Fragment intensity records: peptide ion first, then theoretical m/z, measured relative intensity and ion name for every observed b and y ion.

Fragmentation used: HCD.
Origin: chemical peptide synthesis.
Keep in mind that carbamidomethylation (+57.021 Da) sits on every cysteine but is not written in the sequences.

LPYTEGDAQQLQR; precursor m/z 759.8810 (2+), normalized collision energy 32
1405.671:8 y12;
1344.643:1 b12;
1308.618:61 y11;
1216.584:1 b11;
1145.555:100 y10;
1103.500:3 b10;
1044.507:60 y9;
975.442:1 b9;
915.464:86 y8;
858.443:17 y7;
847.383:1 b8;
776.346:4 b7;
743.416:55 y6;
703.339:76 y12²⁺;
672.379:17 y5;
661.319:1 b6;
654.813:5 y11²⁺;
604.298:6 b5;
573.281:5 y10²⁺;
544.320:18 y4;
522.757:1 y9²⁺;
475.255:11 b4;
458.236:1 y8²⁺;
416.262:15 y3;
374.207:15 b3;
303.178:16 y2;
211.144:53 b2;
175.119:17 y1

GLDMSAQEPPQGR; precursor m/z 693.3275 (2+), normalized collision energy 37
1215.542:6 y11;
969.475:29 y9;
882.443:23 y8;
811.406:18 y7;
683.347:13 y6;
554.305:100 y5;
457.252:10 y4;
286.140:29 b3;
232.140:3 y2;
175.119:17 y1;
171.113:19 b2

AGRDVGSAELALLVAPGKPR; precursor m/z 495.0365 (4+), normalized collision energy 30
843.396:73 b9;
724.446:41 y7;
714.353:41 b8;
643.316:50 b7;
632.393:22 y12²⁺;
625.378:64 y6;
570.804:13 b12²⁺;
569.325:51 b18³⁺;
567.872:45 y11²⁺;
556.284:28 b6;
554.341:100 y5;
514.262:17 b11²⁺;
511.329:81 y10²⁺;
478.743:23 b10²⁺;
475.811:87 y9²⁺;
422.201:26 b9²⁺;
419.269:65 y8²⁺;
378.917:13 y11³⁺;
362.727:31 y7²⁺;
341.222:9 y10³⁺;
313.193:29 y6²⁺;
277.674:41 y5²⁺;
272.172:17 y2;
175.119:26 y1;
129.066:8 b2

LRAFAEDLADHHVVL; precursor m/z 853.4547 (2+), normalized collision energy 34
1239.612:69 b11;
1102.553:100 b10;
987.526:10 b9;
803.405:28 b7;
787.907:9 b14²⁺;
738.373:25 b13²⁺;
688.839:62 b12²⁺;
688.378:6 b6;
620.309:34 b11²⁺;
604.357:6 y5;
467.298:6 y4;
270.192:5 b2;
231.170:6 y2;
132.102:3 y1

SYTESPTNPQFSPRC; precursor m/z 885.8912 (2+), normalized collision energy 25
1520.680:6 y13;
1419.632:9 y12;
1339.580:2 b12;
1290.590:31 y11;
1252.548:5 b11;
1203.557:87 y10;
1106.505:7 y9;
1105.480:2 b10;
1005.457:15 y8;
977.421:1 b9;
891.414:100 y7;
880.368:8 b8;
842.375:1 y14²⁺;
794.361:5 y6;
766.325:3 b7;
760.844:6 y13²⁺;
710.320:1 y12²⁺;
666.303:15 y5;
665.278:1 b6;
645.798:18 y11²⁺;
602.282:26 y10²⁺;
568.225:10 b5;
519.234:47 y4;
503.232:2 y8²⁺;
481.193:6 b4;
446.211:1 y7²⁺;
432.202:31 y3;
352.150:10 b3;
335.150:2 y2;
251.103:15 b2;
179.048:1 y1

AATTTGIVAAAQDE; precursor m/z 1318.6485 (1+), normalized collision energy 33
928.510:5 b11;
857.473:23 b10;
786.436:39 b9;
715.398:59 b8;
703.326:15 y7;
616.330:92 b7;
604.257:13 y6;
533.220:13 y5;
503.246:100 b6;
462.183:19 y4;
391.146:35 y3;
345.177:11 b4;
263.087:13 y2;
244.129:25 b3;
148.060:10 y1;
143.081:30 b2

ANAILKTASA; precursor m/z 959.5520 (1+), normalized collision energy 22
870.504:83 b9;
783.472:100 b8;
774.472:8 y8;
712.435:74 b7;
611.388:27 b6;
590.351:31 y6;
483.293:66 b5;
477.267:48 y5;
370.208:53 b4;
257.124:11 b3

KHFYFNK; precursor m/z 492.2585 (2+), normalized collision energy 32
855.415:45 y6;
837.404:9 b6;
723.361:10 b5;
718.356:70 y5;
576.293:9 b4;
571.287:39 y4;
428.211:100 y6²⁺;
419.206:4 b6²⁺;
413.230:17 b3;
408.224:31 y3;
362.184:1 b5²⁺;
266.161:25 b2;
261.156:39 y2;
147.113:28 y1

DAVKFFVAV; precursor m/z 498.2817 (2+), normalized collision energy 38
807.440:7 b7;
710.424:3 y6;
708.372:46 b6;
561.303:42 b5;
414.235:9 b4;
286.140:21 b3;
189.123:75 y2;
187.071:40 b2;
118.086:100 y1

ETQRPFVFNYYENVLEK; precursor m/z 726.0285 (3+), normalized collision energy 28
1318.631:17 y10;
1171.563:35 y9;
1119.558:21 b9;
1057.520:42 y8;
1005.515:29 b8;
973.494:16 y15²⁺;
894.457:100 y7;
858.447:59 b7;
759.378:26 b6;
731.393:81 y6;
641.814:15 b10²⁺;
602.351:18 y5;
560.283:25 b9²⁺;
503.261:10 b8²⁺;
429.727:19 b7²⁺;
389.239:12 y3;
276.155:17 y2;
147.113:41 y1

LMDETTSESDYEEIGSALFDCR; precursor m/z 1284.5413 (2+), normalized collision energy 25
1661.711:15 y14;
1643.663:13 b14;
1574.679:13 y13;
1530.579:14 b13;
1459.652:7 y12;
1296.589:16 y11;
1167.546:25 y10;
1109.430:8 b10;
1038.504:28 y9;
925.420:100 y8;
907.371:8 b8;
868.398:19 y7;
781.366:19 y6;
710.329:33 y5;
597.245:31 y4;
590.249:6 b5;
450.177:16 y3;
335.150:16 y2

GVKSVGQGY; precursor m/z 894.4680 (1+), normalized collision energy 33
738.378:95 y7;
713.394:22 b8;
656.373:54 b7;
610.283:22 y6;
528.314:31 b6;
523.251:25 y5;
471.293:78 b5;
424.183:21 y4;
372.224:100 b4;
367.161:17 y3;
285.192:33 b3;
182.081:4 y1;
157.097:7 b2